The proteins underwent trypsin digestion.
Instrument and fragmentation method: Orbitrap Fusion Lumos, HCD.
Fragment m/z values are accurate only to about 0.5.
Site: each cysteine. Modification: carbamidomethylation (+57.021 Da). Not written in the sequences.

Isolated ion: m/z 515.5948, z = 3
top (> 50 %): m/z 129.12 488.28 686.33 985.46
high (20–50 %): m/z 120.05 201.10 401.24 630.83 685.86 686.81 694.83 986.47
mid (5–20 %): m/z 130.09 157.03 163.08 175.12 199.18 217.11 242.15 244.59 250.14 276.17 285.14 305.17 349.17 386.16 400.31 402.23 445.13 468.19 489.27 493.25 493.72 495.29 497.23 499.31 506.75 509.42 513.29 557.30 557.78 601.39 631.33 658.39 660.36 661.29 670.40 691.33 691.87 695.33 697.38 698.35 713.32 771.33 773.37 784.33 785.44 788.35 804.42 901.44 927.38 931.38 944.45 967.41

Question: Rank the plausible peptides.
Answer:
  (carb)-IQFKPDDGISPER (confidence 90%)

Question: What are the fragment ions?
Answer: 120.05 Imm-F; 129.12 a_1; 157.03 b_1 or y_1-H2O; 175.12 y_1; 201.10 y_3(2+); 244.59 y_4(2+); 285.14 b_2; 401.24 y_3; 402.23 y_3 isotope; 488.28 y_4; 489.27 y_4 isotope; 493.25 y_9(2+); 557.30 y_10(2+); 601.39 y_5; 630.83 y_11(2+); 658.39 y_6; 686.33 b_12(2+); 694.83 y_12(2+); 773.37 y_7; 927.38 b_8-NH3; 944.45 b_8; 967.41 y_9-H2O; 985.46 y_9; 986.47 y_9 isotope

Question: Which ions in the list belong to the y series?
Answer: y1, y3, y4, y5, y6, y7, y9, y10, y11 and y12.